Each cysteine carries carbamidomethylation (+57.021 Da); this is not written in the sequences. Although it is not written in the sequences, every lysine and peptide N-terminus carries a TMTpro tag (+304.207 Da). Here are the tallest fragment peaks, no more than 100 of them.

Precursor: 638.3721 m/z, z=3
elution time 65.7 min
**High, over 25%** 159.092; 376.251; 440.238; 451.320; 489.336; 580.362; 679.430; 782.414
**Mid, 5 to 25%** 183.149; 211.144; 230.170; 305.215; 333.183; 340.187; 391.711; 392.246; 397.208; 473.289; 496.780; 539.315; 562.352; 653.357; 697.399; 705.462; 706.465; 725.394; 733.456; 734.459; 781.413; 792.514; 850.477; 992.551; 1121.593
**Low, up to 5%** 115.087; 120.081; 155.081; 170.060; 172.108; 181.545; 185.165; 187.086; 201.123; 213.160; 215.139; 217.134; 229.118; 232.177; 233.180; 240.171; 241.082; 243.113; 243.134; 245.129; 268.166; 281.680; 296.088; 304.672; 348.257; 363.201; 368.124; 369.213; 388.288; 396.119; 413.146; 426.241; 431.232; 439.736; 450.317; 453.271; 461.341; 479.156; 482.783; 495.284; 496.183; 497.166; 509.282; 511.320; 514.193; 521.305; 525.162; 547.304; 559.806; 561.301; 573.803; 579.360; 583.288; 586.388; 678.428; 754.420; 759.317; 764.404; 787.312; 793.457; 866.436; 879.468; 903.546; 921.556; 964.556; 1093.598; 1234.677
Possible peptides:
- SFWGPLELVEK: 99%
PTMs: only the fixed ones; Theoretical neutral mass: 1912.0955 Da; Precursor mass error: -0.6 ppm; Backbone bonds with an ion: 10 of 10; Source protein: Protein RUFY3 (Rufy3, Q9D394); Organism: Mus musculus; Observed mass: 1912.094 Da
Assignments: y1+ (451.32), y2+ (580.36), y3+ (679.43), y4+ (792.51), y5+ (921.56), b1+ (392.25), b2+ (539.32), b3+ (725.39), b4+ (782.41), b5+ (879.47), b6+ (992.55), b7+ (1121.59), b8+ (1234.68), y2-H2O+ (562.35), y2-H2O++ (281.68), y5-H2O+ (903.55), b2-H2O+ (521.31), b4-H2O+ (764.40), a2+ (511.32), a3+ (697.40), a4+ (754.42), a6+ (964.56), a7+ (1093.60), internal GP (155.08), internal PL-CO (183.15), internal LV-CO (185.17), internal VE-CO (201.12), internal PL (211.14), internal LV (213.16), internal LE-CO (215.14), internal VE (229.12), internal LE (243.13), internal GPL (268.17), internal PLE (340.19), internal GPLE (397.21), internal PLEL (453.27), imm F (120.08), imm W (159.09), whole tag (305.22)

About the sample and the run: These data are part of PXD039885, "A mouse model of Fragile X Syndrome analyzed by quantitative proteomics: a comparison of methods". Species: Mus musculus. Recorded for this sample: material: cerebellum; tmt mix: wild type and Fmr1 knockout. The proteins underwent trypsin digestion. Fragmentation: HCD; instrument: Orbitrap Eclipse.